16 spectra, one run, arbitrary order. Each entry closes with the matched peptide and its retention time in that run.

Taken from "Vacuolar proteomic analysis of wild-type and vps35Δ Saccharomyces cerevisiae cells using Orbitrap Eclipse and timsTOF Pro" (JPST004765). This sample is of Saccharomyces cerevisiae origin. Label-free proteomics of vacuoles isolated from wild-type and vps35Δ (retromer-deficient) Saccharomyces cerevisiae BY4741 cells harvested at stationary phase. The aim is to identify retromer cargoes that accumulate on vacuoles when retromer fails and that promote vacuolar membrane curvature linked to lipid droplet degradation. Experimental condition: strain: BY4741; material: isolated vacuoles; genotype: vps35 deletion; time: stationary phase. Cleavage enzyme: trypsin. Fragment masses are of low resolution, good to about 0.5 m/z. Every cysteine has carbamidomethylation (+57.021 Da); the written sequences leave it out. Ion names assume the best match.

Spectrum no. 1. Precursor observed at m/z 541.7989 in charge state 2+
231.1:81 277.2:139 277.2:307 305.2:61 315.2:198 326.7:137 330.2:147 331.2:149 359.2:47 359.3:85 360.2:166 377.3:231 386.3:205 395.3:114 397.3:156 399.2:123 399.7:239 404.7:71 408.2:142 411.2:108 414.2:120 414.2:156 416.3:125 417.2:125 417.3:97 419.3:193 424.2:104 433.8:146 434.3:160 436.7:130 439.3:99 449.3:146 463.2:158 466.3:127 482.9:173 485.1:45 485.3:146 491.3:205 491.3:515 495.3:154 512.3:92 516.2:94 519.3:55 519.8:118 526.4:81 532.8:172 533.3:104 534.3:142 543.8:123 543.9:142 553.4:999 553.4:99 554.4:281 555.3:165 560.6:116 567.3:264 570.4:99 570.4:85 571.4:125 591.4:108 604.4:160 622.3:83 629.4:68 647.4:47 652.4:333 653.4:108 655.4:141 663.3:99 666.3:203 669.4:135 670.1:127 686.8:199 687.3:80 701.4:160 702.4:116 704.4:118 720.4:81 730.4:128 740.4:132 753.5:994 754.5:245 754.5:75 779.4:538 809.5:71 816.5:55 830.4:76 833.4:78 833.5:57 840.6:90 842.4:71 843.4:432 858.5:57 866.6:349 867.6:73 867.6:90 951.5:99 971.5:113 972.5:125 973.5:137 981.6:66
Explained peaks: 359.3 [y3], 416.3 [y4], 553.4 [y5], 277.2 [y5^2], 652.4 [y6], 753.5 [y7], 866.6 [y8], 981.6 [y9], 491.3 [y9^2], 330.2 [b3], 512.3 [b5-H2O], 809.5 [a8], 532.8 [parent-H2O^2], 653.4 [y6 13C], 754.5 [y7 13C], 867.6 [y8 13C]
Hits:
1. TDLTVHGLAR (0.99)
RT (min): 11.8

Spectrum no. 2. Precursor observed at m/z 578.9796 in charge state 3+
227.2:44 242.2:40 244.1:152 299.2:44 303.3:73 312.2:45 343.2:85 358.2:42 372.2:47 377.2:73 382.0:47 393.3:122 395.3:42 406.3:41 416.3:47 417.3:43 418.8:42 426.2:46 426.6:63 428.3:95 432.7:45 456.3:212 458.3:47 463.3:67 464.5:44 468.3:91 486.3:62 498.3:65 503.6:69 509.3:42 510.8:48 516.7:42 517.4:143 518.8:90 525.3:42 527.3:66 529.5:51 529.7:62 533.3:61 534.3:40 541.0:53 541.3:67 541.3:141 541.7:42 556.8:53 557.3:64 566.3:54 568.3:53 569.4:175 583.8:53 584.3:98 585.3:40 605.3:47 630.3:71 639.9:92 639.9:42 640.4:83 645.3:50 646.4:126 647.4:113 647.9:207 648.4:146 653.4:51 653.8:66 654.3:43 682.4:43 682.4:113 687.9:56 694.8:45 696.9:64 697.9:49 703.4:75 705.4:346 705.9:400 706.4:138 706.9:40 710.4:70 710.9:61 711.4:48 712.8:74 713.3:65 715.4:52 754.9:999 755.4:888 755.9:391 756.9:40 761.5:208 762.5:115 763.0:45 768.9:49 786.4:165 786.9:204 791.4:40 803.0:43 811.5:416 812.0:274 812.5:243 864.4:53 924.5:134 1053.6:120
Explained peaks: 303.3 [y2], 416.3 [y3], 517.4 [y4], 646.4 [y5], 761.5 [y6], 924.5 [y7], 1053.6 [y8], 527.3 [y8^2], 583.8 [y9^2], 647.9 [y10^2], 705.4 [y11^2], 754.9 [y12^2], 227.2 [b2], 569.4 [b5], 682.4 [b6], 541.3 [a5 or y13^3], 811.5 [b7 or y13^2], 762.5 [y6 13C]
Hits:
1. ILVDQIEYDETIRK (0.99)
RT (min): 16.0

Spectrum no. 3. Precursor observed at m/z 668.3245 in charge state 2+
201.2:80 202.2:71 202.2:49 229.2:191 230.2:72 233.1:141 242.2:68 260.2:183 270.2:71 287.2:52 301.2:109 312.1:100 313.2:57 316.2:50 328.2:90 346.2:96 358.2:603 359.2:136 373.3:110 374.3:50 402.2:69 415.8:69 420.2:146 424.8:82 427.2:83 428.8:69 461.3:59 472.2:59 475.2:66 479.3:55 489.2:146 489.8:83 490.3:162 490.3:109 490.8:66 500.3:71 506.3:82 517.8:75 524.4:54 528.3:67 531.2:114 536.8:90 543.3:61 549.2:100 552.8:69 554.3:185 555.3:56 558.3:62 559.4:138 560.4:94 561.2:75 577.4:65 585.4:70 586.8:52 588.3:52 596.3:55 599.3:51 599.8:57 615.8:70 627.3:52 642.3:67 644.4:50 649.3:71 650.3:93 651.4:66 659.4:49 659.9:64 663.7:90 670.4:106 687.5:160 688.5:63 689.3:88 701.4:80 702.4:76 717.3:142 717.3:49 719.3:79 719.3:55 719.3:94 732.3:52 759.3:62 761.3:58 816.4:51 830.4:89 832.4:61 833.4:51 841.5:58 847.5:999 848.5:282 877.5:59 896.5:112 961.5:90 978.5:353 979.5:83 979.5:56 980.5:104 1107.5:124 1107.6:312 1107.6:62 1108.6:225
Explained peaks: 260.2 [y2], 373.3 [y3], 559.4 [y4], 687.5 [y5], 847.5 [y6], 978.5 [y7], 489.8 [y7^2], 1107.6 [y8], 554.3 [y8^2], 229.2 [b2], 358.2 [b3], 489.2 [b4], 649.3 [b5], 242.2 [y2-H2O], 670.4 [y5-NH3], 961.5 [y7-NH3], 759.3 [b6-H2O], 201.2 [a2], 461.3 [a4], 359.2 [b3 13C], 688.5 [y5 13C], 848.5 [y6 13C], 979.5 [y7 13C]
Hits:
1. DIEMCQWLLK (0.99)
RT (min): 22.3

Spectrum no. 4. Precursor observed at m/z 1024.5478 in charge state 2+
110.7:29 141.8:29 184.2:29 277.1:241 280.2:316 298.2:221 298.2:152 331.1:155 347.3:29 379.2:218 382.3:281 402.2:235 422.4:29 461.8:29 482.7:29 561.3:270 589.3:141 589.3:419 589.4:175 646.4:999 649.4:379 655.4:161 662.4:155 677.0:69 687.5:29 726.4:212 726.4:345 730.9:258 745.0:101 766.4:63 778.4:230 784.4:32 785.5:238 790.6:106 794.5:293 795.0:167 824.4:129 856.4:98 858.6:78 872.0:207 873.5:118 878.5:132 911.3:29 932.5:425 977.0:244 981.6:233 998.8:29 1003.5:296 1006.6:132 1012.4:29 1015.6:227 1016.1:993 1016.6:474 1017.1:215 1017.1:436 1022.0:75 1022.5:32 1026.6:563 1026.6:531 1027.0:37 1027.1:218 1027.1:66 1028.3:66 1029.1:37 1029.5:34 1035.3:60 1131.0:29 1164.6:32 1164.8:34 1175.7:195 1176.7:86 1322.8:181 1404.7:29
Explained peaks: 646.4 [y6], 858.6 [y8], 1175.7 [y11], 1322.8 [y12], 794.5 [y14^2], 298.2 [b3], 726.4 [b6], 873.5 [b7], 785.5 [y14-H2O^2], 280.2 [b3-H2O], 856.4 [b7-NH3], 561.3 [a5], 589.3 [b5 or y5], 932.5 [y16^2 or a8], 1015.6 [parent-H2O^2], 1176.7 [y11 13C]
Hits:
1. SPIYQHFSETLVGVTTIR (0.98)
RT (min): 20.1

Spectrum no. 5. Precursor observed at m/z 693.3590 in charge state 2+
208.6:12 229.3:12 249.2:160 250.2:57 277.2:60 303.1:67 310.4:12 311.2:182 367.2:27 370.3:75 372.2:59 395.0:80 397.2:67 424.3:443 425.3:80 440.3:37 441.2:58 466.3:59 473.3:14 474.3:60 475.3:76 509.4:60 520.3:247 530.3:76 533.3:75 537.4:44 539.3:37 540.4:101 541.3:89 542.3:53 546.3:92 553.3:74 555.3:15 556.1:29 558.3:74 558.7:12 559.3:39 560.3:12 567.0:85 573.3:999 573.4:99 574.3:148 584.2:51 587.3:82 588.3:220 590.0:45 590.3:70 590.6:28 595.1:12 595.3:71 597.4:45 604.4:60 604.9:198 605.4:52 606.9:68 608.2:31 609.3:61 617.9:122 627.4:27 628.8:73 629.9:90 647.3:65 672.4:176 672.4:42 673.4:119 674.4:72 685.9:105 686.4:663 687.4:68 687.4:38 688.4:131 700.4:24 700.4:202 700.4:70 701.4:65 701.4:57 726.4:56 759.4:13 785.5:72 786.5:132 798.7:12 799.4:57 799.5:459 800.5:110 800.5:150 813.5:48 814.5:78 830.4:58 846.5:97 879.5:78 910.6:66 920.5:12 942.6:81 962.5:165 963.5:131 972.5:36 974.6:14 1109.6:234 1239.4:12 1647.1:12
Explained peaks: 573.3 [y5], 686.4 [y6], 799.5 [y7], 962.5 [y8], 1109.6 [y9], 277.2 [b2], 424.3 [b3], 587.3 [b4], 700.4 [b5], 813.5 [b6], 910.6 [b7], 555.3 [y5-H2O], 546.3 [y9-H2O^2], 249.2 [a2], 672.4 [a5], 785.5 [a6], 425.3 [b3 13C], 687.4 [y6 13C], 800.5 [y7 13C]
Hits:
1. YLFYIIPEDGR (0.99)
RT (min): 22.5

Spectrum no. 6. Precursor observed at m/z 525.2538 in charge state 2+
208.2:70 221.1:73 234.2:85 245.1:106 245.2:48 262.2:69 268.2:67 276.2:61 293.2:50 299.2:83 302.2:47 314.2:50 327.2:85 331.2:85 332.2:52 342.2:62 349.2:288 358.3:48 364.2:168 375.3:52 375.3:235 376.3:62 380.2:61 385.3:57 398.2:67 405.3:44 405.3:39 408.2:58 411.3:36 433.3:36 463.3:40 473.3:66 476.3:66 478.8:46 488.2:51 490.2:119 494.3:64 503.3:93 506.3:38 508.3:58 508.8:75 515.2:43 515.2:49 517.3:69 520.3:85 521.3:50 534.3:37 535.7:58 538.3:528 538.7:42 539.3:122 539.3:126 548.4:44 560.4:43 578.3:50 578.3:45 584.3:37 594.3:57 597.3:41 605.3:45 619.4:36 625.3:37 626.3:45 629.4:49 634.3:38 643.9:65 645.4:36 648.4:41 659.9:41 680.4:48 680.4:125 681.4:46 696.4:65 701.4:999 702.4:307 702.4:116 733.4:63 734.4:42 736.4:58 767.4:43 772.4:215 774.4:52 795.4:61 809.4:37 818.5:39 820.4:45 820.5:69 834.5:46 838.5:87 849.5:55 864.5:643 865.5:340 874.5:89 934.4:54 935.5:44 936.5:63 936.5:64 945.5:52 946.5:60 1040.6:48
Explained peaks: 262.2 [y2], 375.3 [y3], 538.3 [y4], 701.4 [y5], 864.5 [y6], 349.2 [b3], 245.1 [y2-NH3], 358.3 [y3-NH3], 520.3 [y4-H2O], 331.2 [b3-H2O], 494.3 [b4-H2O], 376.3 [y3 13C], 702.4 [y5 13C], 865.5 [y6 13C]
Hits:
1. NAYYYLSR (0.99)
RT (min): 13.1

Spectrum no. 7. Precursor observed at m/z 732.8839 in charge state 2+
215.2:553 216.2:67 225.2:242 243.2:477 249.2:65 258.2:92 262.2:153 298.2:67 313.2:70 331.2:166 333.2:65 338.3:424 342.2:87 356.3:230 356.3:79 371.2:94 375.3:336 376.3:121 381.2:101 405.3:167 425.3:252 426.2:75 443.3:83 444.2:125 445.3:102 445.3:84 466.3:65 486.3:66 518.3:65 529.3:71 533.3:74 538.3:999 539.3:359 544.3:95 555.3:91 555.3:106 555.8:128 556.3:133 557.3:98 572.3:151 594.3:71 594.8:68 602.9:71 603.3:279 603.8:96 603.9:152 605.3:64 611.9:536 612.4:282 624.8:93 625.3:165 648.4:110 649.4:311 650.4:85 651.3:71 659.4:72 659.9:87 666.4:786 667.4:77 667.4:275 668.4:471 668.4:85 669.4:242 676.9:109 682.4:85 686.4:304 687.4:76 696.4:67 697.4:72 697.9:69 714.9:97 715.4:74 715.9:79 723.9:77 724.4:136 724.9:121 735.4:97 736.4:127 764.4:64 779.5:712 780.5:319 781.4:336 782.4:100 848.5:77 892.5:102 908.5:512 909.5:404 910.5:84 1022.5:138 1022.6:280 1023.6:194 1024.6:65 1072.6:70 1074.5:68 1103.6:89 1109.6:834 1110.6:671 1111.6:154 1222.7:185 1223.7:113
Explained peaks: 262.2 [y2], 375.3 [y3], 538.3 [y4], 666.4 [y5], 779.5 [y6], 908.5 [y7], 1022.6 [y8], 1109.6 [y9], 555.3 [y9^2], 1222.7 [y10], 611.9 [y10^2], 243.2 [b2], 356.3 [b3], 443.3 [b4], 557.3 [b5], 686.4 [b6], 648.4 [y5-H2O], 649.4 [y5-NH3], 225.2 [b2-H2O], 338.3 [b3-H2O], 425.3 [b4-H2O], 781.4 [b7-H2O], 1072.6 [b9-H2O], 215.2 [a2], 529.3 [a5], 668.4 [y11^2 or b6-H2O], 723.9 [parent-H2O^2], 376.3 [y3 13C], 539.3 [y4 13C], 650.4 [y5-NH3 13C], 667.4 [y5 13C], 687.4 [b6 13C], 780.5 [y6 13C], 1023.6 [y8 13C], 1110.6 [y9 13C], 1223.7 [y10 13C]
Hits:
1. EILSNELQYIDK (0.99)
RT (min): 18.1

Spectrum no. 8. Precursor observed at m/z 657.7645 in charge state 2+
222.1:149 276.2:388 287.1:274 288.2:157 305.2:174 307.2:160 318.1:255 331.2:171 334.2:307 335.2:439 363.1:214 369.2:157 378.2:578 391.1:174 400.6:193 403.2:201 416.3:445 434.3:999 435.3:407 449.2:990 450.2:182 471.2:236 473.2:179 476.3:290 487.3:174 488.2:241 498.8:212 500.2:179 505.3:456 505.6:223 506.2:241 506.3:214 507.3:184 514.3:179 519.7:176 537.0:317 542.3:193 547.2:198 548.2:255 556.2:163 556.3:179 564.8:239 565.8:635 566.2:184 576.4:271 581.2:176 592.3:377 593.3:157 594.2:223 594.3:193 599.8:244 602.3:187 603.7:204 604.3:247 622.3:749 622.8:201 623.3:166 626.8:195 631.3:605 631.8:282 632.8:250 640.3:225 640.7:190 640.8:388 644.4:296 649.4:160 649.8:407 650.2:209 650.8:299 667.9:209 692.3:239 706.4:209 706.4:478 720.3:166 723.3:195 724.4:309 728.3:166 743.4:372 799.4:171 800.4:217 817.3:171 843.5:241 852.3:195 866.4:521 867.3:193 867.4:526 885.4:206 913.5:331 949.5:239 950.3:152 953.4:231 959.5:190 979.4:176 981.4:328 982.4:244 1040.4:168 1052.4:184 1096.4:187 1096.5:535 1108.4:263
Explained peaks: 276.2 [y2], 434.3 [y4], 505.3 [y5], 592.3 [y6], 706.4 [y7], 866.4 [y8], 981.4 [y9], 1096.5 [y10], 622.3 [y11^2], 334.2 [b3], 449.2 [b4], 723.3 [b6], 487.3 [y5-H2O], 488.2 [y5-NH3], 581.2 [a5], 435.3 [y4 13C], 450.2 [b4 13C], 593.3 [y6 13C], 867.3 [y8 13C], 982.4 [y9 13C]
Hits:
1. AFDDCNSAGTEK (0.99)
RT (min): 7.5

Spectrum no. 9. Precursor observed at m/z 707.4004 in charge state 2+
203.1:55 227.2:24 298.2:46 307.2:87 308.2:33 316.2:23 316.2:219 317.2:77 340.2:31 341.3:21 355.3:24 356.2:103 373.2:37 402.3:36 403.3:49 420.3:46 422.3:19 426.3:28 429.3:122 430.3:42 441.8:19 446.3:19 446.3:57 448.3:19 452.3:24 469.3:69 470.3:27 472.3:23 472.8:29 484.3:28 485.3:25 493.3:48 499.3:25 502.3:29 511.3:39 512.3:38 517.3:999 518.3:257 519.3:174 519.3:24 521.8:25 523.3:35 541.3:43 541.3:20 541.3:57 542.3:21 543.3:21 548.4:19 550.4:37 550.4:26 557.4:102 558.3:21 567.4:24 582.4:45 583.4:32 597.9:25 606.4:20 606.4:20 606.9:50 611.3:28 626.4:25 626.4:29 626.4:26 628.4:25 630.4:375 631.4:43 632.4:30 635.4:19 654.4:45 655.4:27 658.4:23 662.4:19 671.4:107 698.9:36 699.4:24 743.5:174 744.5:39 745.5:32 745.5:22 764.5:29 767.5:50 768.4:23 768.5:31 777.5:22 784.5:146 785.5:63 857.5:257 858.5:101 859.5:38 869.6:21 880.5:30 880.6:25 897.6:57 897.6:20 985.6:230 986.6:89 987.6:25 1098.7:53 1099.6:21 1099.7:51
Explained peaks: 307.2 [y2], 420.3 [y3], 517.3 [y4], 630.4 [y5], 743.5 [y6], 857.5 [y7], 985.6 [y8], 1098.7 [y9], 203.1 [b2], 316.2 [b3], 429.3 [b4], 557.4 [b5], 671.4 [b6], 784.5 [b7], 897.6 [b8], 402.3 [y3-H2O], 499.3 [y4-H2O], 298.2 [b3-H2O], 654.4 [b6-NH3], 767.5 [b7-NH3], 880.5 [b8-NH3], 430.3 [b4 13C], 518.3 [y4 13C], 558.3 [b5 13C], 631.4 [y5 13C], 744.5 [y6 13C], 768.4 [b7-NH3 13C], 785.5 [b7 13C], 858.5 [y7 13C], 986.6 [y8 13C], 1099.6 [y9 13C]
Hits:
1. MALLQNILPLCK (0.99)
RT (min): 24.3

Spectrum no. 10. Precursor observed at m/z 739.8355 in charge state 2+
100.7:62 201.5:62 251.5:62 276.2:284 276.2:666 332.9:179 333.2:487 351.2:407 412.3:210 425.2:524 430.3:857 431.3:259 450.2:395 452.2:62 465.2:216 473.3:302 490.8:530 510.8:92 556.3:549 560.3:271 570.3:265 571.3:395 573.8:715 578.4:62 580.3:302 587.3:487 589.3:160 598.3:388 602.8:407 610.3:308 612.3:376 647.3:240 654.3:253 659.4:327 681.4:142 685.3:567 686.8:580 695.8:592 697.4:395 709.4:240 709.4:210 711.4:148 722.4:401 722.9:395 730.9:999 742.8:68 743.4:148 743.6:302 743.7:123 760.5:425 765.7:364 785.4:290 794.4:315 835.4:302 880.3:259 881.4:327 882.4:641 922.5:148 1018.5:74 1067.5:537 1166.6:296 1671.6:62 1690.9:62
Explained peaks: 276.2 [y2], 430.3 [y4], 794.4 [y7], 881.4 [y8], 1018.5 [y9], 647.3 [y11^2], 598.3 [b5], 685.3 [b6], 412.3 [y4-H2O], 580.3 [b5-H2O], 570.3 [a5], 333.2 [y3 or b3], 573.8 [y10^2 or b10^2], 730.9 [parent-H2O^2], 431.3 [y4 13C]
Hits:
1. ANFQHSSYNPGEK (0.99)
RT (min): 7.7

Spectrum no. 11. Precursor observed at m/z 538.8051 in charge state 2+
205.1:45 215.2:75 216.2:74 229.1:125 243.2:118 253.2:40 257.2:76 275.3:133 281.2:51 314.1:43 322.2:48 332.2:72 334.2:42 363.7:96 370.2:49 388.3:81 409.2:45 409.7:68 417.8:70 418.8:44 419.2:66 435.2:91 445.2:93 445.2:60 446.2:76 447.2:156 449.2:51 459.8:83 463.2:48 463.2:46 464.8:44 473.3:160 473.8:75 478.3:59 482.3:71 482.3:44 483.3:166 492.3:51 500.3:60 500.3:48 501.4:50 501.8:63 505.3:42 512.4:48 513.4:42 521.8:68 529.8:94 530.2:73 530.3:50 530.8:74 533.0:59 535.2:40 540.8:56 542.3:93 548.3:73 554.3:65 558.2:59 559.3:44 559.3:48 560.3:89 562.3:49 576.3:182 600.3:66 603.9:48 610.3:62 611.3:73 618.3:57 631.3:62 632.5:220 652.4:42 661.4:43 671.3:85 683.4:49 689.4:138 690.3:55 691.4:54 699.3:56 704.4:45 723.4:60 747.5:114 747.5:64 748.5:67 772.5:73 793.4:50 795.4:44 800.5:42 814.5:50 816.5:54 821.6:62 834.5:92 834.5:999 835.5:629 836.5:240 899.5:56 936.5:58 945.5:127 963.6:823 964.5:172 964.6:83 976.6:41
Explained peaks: 275.3 [y2], 388.3 [y3], 632.5 [y5], 747.5 [y6], 834.5 [y7], 963.6 [y8], 243.2 [b2], 445.2 [b4], 576.3 [b5], 689.4 [b6], 257.2 [y2-H2O], 816.5 [y7-H2O], 945.5 [y8-H2O], 473.3 [y8-H2O^2], 558.2 [b5-H2O], 671.3 [b6-H2O], 215.2 [a2], 529.8 [parent-H2O^2], 690.3 [b6 13C], 835.5 [y7 13C], 964.5 [y8 13C]
Hits:
1. IESDMLIKK (0.99)
RT (min): 11.5

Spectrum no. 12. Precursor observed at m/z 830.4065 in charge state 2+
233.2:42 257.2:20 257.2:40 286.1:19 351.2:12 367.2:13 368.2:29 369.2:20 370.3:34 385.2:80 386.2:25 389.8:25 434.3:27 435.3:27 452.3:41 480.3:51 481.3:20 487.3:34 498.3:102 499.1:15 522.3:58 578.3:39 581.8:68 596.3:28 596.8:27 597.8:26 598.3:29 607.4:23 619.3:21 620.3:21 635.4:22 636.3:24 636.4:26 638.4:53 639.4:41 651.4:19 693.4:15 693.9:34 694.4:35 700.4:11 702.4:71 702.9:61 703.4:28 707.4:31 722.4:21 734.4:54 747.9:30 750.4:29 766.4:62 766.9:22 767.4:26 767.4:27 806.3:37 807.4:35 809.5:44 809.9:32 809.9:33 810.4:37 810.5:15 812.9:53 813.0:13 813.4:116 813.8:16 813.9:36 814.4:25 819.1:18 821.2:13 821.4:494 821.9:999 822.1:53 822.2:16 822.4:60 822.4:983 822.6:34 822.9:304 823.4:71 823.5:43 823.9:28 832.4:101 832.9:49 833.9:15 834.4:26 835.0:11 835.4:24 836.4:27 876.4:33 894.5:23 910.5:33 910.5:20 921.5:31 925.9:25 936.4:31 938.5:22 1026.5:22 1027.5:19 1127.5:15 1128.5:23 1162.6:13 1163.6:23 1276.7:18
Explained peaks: 522.3 [y4], 651.4 [y5], 809.5 [y7], 257.2 [b2], 385.2 [b3], 498.3 [b4], 635.4 [b5], 750.4 [b6], 938.5 [b8], 434.3 [y3-NH3], 368.2 [b3-NH3], 480.3 [b4-H2O], 834.4 [b7-NH3], 921.5 [b8-NH3], 607.4 [a5], 821.4 [parent-H2O^2], 386.2 [b3 13C]
Hits:
1. QQQLHDTSAEAYLR (0.99)
RT (min): 11.4

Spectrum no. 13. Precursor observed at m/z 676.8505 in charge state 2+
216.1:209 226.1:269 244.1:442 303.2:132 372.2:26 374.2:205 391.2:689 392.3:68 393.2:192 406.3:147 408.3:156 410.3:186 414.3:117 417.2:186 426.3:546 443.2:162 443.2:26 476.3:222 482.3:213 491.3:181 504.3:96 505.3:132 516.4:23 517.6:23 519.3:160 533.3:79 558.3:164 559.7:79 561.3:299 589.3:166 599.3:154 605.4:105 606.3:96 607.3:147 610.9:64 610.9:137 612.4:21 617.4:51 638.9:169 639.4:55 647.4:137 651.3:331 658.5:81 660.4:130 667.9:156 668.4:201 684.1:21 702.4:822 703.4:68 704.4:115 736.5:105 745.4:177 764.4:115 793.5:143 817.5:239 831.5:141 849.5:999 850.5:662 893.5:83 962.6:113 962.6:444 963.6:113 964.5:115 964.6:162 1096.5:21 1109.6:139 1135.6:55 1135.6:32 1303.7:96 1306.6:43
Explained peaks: 426.3 [y4], 589.3 [y5], 702.4 [y6], 849.5 [y7], 962.6 [y8], 1109.6 [y9], 244.1 [b2], 391.2 [b3], 504.3 [b4], 651.3 [b5], 764.4 [b6], 1135.6 [b9], 408.3 [y4-H2O], 831.5 [y7-H2O], 226.1 [b2-H2O], 374.2 [b3-NH3], 216.1 [a2], 476.3 [a4], 736.5 [a6], 667.9 [parent-H2O^2], 392.3 [b3 13C], 703.4 [y6 13C], 850.5 [y7 13C], 963.6 [y8 13C]
Hits:
1. DQFLFIYHAAK (0.99)
RT (min): 18.9

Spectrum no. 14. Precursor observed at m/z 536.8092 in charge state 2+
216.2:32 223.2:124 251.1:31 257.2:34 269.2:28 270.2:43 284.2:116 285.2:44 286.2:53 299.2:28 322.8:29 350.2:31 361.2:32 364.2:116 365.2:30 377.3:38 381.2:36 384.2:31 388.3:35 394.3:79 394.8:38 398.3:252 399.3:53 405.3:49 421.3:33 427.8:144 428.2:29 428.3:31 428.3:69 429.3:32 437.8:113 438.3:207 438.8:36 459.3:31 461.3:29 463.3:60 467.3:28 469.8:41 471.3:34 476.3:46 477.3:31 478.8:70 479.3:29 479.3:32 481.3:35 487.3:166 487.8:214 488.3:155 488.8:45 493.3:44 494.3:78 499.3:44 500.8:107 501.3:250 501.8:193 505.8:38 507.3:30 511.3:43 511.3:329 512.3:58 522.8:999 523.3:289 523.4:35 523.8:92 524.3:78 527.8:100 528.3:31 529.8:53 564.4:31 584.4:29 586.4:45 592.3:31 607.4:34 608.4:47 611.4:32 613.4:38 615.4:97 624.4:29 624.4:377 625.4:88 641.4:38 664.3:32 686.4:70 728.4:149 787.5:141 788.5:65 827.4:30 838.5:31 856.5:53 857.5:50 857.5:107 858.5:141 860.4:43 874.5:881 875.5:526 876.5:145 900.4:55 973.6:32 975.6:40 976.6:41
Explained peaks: 284.2 [y2], 398.3 [y3], 511.3 [y4], 624.4 [y5], 787.5 [y6], 874.5 [y7], 437.8 [y7^2], 973.6 [y8], 487.3 [y8^2], 286.2 [b3], 381.2 [y3-NH3], 494.3 [y4-NH3], 607.4 [y5-NH3], 856.5 [y7-H2O], 857.5 [y7-NH3], 527.8 [parent-H2O^2], 399.3 [y3 13C], 512.3 [y4 13C], 625.4 [y5 13C], 788.5 [y6 13C], 875.5 [y7 13C]
Hits:
1. VVSYILNHK (0.99)
RT (min): 11.8

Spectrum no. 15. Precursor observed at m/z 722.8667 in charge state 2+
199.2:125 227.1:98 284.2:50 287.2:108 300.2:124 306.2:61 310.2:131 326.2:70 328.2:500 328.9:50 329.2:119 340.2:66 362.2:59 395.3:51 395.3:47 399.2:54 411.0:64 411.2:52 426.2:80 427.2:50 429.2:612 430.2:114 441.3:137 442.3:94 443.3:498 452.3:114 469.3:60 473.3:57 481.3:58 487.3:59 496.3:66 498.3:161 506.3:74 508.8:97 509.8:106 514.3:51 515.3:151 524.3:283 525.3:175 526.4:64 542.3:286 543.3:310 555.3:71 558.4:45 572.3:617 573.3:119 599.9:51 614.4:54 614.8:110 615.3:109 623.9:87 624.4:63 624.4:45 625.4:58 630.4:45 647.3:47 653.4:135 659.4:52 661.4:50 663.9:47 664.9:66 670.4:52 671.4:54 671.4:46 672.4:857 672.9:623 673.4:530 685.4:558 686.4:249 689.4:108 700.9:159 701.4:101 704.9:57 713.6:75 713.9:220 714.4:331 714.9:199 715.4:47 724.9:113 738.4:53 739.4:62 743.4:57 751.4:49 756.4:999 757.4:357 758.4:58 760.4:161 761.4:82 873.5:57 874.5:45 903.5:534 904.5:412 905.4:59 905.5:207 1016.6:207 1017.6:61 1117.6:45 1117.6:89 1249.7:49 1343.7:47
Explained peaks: 306.2 [y2], 443.3 [y3], 572.3 [y4], 685.4 [y5], 756.4 [y6], 903.5 [y7], 452.3 [y7^2], 1016.6 [y8], 508.8 [y8^2], 1117.6 [y9], 623.9 [y10^2], 1343.7 [y11], 672.4 [y11^2], 199.2 [b2], 328.2 [b3], 429.2 [b4], 542.3 [b5], 689.4 [b6], 760.4 [b7], 873.5 [b8], 426.2 [y3-NH3], 555.3 [y4-NH3], 738.4 [y6-H2O], 739.4 [y6-NH3], 614.8 [y10-H2O^2], 310.2 [b3-H2O], 411.2 [b4-H2O], 524.3 [b5-H2O], 671.4 [b6-H2O], 300.2 [a3], 514.3 [a5], 661.4 [a6], 713.9 [parent-H2O^2], 430.2 [b4 13C], 573.3 [y4 13C], 686.4 [y5 13C], 757.4 [y6 13C], 761.4 [b7 13C], 1017.6 [y8 13C]
Hits:
1. TPETLFALEHMR (0.99)
RT (min): 18.0

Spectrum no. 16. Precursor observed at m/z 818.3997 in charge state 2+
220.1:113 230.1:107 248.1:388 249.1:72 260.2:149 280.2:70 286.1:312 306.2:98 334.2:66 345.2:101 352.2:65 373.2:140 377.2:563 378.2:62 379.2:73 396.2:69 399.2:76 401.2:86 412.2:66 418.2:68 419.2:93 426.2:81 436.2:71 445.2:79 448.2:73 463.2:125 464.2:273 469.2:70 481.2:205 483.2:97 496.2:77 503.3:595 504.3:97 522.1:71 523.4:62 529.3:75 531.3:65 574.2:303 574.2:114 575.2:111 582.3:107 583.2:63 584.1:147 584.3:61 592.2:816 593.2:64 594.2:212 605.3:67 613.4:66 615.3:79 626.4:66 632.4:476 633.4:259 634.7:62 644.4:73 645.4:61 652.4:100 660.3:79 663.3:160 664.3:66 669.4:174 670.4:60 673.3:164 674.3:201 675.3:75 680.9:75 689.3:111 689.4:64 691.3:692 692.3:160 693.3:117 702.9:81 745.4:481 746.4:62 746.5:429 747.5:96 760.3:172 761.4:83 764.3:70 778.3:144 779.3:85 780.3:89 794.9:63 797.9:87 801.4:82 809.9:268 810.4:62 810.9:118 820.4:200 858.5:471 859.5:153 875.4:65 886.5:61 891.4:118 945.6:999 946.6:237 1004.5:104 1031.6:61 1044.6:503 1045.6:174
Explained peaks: 260.2 [y2], 503.3 [y4], 632.4 [y5], 745.4 [y6], 858.5 [y7], 945.6 [y8], 1044.6 [y9], 248.1 [b2], 377.2 [b3], 464.2 [b4], 592.2 [b5], 691.3 [b6], 778.3 [b7], 891.4 [b8], 1004.5 [b9], 615.3 [y5-NH3], 230.1 [b2-H2O], 574.2 [b5-H2O], 673.3 [b6-H2O], 674.3 [b6-NH3], 760.3 [b7-H2O], 220.1 [a2], 436.2 [a4], 663.3 [a6], 378.2 [b3 13C], 504.3 [y4 13C], 593.2 [b5 13C], 633.4 [y5 13C], 675.3 [b6-NH3 13C], 692.3 [b6 13C], 746.4 [y6 13C], 761.4 [b7-H2O 13C], 779.3 [b7 13C], 859.5 [y7 13C], 946.6 [y8 13C], 1045.6 [y9 13C]
Hits:
1. SCESQVSLLENELK (0.99)
RT (min): 18.0